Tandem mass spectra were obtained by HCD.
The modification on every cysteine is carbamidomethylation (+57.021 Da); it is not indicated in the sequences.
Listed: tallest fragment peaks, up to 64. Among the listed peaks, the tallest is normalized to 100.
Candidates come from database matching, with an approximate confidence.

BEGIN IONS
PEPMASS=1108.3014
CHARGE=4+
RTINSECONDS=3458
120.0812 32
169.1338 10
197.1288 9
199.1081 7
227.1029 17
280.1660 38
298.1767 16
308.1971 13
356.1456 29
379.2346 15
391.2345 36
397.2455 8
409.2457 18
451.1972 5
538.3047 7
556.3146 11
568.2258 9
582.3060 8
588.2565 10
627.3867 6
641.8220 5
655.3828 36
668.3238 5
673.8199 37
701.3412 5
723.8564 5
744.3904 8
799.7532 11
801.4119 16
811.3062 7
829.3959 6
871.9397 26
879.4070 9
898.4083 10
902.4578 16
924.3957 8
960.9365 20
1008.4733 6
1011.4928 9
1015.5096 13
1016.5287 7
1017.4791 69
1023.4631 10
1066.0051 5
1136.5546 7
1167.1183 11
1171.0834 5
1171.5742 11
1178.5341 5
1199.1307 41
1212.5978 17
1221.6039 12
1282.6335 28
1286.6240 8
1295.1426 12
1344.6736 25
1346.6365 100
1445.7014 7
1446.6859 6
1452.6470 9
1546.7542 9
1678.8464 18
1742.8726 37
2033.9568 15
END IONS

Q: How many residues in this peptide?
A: Length: 40 residues.

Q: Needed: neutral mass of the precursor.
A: Taking the proton mass 1.00728 off the m/z and then multiplying by 4 gives 4429.176 Da.

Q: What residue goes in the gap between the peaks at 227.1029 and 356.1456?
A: The peaks are 129.0427 apart, matching glutamate (E) with residue mass 129.0426.

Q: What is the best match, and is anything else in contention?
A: PEEPDGGELVLGGSDPAHYIPPLTFVPVTVPAYWQIHM[Oxidation]ER
Conf.: 99%
Close rivals: none

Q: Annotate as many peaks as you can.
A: y3 (451.1972), y4 (588.2565), y5 (701.3412), y6 (829.3959), y8 (1178.5341), y10 (1346.6365), y10^2 (673.8199), y11 (1445.7014), y12 (1546.7542), y14 (1742.8726), y14^2 (871.9397), y20^2 (1199.1307), y20^3 (799.7532), b2 (227.1029), b3 (356.1456), b5 (568.2258), b8 (811.3062), b9 (924.3957), b10 (1023.4631), b11 (1136.5546), b15 (1452.6470), b18^2 (879.4070), b19^2 (960.9365), b20 (2033.9568), b20^2 (1017.4791), b21^2 (1066.0051), b23^2 (1171.0834), b24^2 (1221.6039), b25^2 (1295.1426), b26^2 (1344.6736), y10-CH4SO (1282.6335), y10-CH4SO^2 (641.8220), b20-H2O^2 (1008.4733), b24-H2O^2 (1212.5978), a2 (199.1081), internal VP-CO (169.1338), internal VP (197.1288), internal PVT-H2O (280.1660), internal PVT (298.1767), internal IPP (308.1971), internal VPVT (397.2455), internal PPLT (409.2457), internal PPLTF (556.3146), internal PAHYI (582.3060), internal PPLTFV (655.3828), imm. F (120.0812)

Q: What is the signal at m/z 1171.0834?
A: At m/z 1171.0834: b23^2, corresponding to the first 23 residues (PEEPDGGELVLGGSDPAHYIPPL), charge 2+.